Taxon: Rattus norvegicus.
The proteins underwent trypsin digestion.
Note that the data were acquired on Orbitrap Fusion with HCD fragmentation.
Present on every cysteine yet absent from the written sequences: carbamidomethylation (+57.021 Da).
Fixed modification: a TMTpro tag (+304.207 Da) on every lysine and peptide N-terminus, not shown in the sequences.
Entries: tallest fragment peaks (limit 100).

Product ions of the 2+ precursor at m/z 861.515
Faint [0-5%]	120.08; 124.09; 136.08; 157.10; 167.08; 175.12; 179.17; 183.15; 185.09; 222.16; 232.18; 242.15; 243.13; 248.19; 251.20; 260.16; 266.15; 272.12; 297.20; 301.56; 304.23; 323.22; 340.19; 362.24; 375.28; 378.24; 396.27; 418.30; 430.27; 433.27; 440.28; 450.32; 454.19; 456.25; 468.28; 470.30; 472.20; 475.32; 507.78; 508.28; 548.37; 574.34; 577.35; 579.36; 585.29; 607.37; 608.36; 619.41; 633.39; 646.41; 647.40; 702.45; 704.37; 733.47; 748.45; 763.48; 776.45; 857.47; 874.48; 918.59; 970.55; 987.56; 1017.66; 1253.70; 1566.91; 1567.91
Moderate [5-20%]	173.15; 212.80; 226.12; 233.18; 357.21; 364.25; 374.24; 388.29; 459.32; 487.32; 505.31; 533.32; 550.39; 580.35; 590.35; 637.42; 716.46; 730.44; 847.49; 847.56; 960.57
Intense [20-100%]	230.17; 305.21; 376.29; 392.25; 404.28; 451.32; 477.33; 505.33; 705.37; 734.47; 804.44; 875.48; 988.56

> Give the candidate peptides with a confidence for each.
VEGDVALPSVK (99%)

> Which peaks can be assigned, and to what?
451.32 (y(1)), 550.39 (y(2)), 637.42 (y(3)), 734.47 (y(4)), 847.56 (y(5)), 918.59 (y(6)), 1017.66 (y(7)), 404.28 (b(1)), 533.32 (b(2)), 590.35 (b(3)), 705.37 (b(4)), 804.44 (b(5)), 875.48 (b(6)), 988.56 (b(7)), 619.41 (y(3)-H2O), 716.46 (y(4)-H2O), 857.47 (b(6)-H2O), 970.55 (b(7)-H2O), 1253.70 (b(10)-H2O), 376.29 (a(1)), 505.33 (a(2)), 776.45 (a(5)), 847.49 (a(6)), 960.57 (a(7)), 157.10 (int(PS-CO)), 167.08 (int(PS-H2O)), 185.09 (int(PS)), 272.12 (int(GDV)), 305.21 (tag ion)

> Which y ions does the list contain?
y1, y2, y3, y4, y5, y6 and y7.

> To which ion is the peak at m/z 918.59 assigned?
The signal at m/z 918.59 corresponds to y(6), namely the last 6 residues (ALPSVK), charge 1+.

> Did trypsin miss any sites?
Zero missed sites.